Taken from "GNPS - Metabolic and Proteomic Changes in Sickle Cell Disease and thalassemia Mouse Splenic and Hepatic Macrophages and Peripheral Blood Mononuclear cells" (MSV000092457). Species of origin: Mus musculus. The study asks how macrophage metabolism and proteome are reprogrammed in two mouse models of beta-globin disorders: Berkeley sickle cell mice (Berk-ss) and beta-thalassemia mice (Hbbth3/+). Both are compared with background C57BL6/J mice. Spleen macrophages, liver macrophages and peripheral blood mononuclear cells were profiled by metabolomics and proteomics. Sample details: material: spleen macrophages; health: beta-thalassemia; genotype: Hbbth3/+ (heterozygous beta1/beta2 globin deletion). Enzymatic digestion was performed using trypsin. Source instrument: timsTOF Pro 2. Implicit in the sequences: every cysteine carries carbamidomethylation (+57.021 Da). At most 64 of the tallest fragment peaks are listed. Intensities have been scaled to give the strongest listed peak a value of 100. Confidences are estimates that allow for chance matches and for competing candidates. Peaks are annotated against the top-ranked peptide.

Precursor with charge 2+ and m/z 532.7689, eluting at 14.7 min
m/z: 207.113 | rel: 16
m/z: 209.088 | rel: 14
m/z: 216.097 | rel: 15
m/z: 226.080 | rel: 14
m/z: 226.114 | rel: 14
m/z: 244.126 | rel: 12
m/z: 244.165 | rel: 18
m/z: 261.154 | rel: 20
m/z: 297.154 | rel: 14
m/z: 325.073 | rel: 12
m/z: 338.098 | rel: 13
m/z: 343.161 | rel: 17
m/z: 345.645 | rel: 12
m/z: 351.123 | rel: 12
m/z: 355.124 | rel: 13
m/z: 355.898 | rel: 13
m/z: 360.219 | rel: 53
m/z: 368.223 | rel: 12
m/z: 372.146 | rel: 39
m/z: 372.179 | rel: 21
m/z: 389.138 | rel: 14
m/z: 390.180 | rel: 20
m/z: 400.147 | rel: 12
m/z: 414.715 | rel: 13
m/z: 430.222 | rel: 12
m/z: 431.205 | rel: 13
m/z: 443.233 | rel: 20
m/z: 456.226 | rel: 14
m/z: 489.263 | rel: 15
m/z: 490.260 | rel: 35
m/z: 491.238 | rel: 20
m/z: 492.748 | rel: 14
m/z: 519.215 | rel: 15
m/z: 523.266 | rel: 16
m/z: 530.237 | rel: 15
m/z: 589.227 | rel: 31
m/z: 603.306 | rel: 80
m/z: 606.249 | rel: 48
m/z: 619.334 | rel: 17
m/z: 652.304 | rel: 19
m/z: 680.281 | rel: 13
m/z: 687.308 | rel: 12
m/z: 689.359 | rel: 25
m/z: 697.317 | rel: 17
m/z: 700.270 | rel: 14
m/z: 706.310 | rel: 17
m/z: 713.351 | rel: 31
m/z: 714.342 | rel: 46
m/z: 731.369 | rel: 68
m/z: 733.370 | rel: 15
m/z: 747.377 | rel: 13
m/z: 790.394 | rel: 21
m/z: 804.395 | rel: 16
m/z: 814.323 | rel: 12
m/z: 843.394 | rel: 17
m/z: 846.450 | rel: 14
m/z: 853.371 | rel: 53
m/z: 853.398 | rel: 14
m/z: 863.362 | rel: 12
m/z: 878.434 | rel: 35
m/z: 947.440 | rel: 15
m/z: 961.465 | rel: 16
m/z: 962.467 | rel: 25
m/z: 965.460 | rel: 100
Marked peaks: y2 +NK 261.154 | y3 +V 360.219 | y4 +E 489.263 | y5 +N 603.306 | y6 +Q 731.369 | y7 +F 878.434 | y8 +S 965.460 | b7 804.395 | y2-NH3 244.126 | y6-H2O 713.351 | y6-NH3 714.342 | y7-NH3++ 431.205 | y8-H2O 947.440 | b6-H2O 687.308 | internal NEV 343.161 | internal QNE 372.146 | internal FQNE 519.215
Call: VSFQNEVNK [99%]
Theoretical neutral mass: 1063.5298 Da; Mass error: -6.2 ppm; Explained intensity: 41%; Source protein: Matrix metalloproteinase-9 (Mmp9, P41245); Protein positions: 700-708; Organism: Mus musculus; Precursor neutral mass: 1063.523 Da; Order not fixed by the main ion series: N8-K9